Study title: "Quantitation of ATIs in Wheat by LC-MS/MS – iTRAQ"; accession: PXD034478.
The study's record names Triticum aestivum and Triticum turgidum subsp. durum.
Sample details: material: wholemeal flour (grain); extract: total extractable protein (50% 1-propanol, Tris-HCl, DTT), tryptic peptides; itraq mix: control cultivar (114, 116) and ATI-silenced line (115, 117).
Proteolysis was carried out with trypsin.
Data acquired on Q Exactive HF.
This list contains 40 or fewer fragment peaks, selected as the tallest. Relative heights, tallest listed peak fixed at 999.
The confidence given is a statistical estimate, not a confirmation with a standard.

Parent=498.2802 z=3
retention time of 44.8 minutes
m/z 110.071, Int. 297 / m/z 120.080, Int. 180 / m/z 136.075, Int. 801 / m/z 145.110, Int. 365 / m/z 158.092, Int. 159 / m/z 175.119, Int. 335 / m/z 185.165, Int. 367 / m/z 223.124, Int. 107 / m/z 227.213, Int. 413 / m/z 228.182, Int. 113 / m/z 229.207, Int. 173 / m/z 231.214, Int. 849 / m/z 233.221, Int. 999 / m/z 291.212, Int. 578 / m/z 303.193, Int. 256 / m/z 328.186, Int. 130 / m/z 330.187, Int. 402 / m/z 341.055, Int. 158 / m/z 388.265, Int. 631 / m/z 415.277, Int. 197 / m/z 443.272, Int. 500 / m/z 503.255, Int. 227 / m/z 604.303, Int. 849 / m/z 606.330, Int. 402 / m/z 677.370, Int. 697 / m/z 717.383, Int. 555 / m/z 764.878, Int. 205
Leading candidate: (itraq4)-GQIYAVLTEQAR
Conf.: near certain, 99%
Modifications: an iTRAQ 4-plex tag on the N-terminus
Precursor error: +1.4 ppm
Intensity explained: 50%
Backbone bonds with an ion: 8 of 11
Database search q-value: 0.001
Residues whose order the peaks leave open: G1-Q2, E9-A11
Interpreted peaks:
m/z 110.071, Int. 297 (none) / m/z 120.080, Int. 180 (none) / m/z 136.075, Int. 801 (imm. Y) / m/z 145.110, Int. 365 (cleaved tag) / m/z 158.092, Int. 159 (y1-NH3) / m/z 175.119, Int. 335 (y1) / m/z 185.165, Int. 367 (none) / m/z 223.124, Int. 107 (none) / m/z 227.213, Int. 413 (none) / m/z 228.182, Int. 113 (none) / m/z 229.207, Int. 173 (none) / m/z 231.214, Int. 849 (none) / m/z 233.221, Int. 999 (none) / m/z 291.212, Int. 578 (none) / m/z 303.193, Int. 256 (none) / m/z 328.186, Int. 130 (none) / m/z 330.187, Int. 402 (b2) / m/z 341.055, Int. 158 (none) / m/z 388.265, Int. 631 (none) / m/z 415.277, Int. 197 (a3) / m/z 443.272, Int. 500 (b3) / m/z 503.255, Int. 227 (y4) / m/z 604.303, Int. 849 (y5) / m/z 606.330, Int. 402 (b4) / m/z 677.370, Int. 697 (b5) / m/z 717.383, Int. 555 (y6) / m/z 764.878, Int. 205 (none)